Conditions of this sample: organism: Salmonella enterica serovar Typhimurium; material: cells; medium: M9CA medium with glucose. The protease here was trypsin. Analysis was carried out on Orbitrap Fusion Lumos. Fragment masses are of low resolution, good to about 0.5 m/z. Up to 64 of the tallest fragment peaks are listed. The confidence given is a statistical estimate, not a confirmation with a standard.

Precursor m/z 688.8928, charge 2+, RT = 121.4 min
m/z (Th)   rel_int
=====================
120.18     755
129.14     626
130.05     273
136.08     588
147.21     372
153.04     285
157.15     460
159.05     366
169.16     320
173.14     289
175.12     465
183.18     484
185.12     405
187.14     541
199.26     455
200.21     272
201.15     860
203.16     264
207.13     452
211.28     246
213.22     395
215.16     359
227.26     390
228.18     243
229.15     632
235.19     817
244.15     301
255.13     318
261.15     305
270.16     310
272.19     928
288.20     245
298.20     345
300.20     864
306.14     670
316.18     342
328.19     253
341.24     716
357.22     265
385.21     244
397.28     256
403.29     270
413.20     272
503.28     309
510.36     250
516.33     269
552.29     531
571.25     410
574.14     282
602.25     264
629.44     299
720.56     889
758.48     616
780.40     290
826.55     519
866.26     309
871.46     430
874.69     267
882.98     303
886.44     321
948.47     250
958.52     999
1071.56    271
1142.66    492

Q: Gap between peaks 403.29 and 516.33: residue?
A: They sit 113.04 apart, and that matches leucine or isoleucine (L/I) (residue mass 113.08).

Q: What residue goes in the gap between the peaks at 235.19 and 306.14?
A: Observed difference: 70.95. Matching residue: alanine (A). Residue mass: 71.04.

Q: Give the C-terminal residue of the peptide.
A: Residue: arginine (R).

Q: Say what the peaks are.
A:
175.12: y1 +R
403.29: y3 +VE
516.33: y4 +L
629.44: y5 +L
758.48: y6 +E
871.46: y7 +I
958.52: y8 +S
1071.56: y9 +L
1142.66: y10 +A
235.19: b2 +AY
306.14: b3 +A
385.21: y3-18
288.20: b3-18
207.13: a2
136.08: imm(Y)

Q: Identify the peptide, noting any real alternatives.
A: AYALSIELLVER
Reliability: very high, 99%

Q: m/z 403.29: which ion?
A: The signal at m/z 403.29 corresponds to y3, namely the last 3 residues (VER), charge 1+.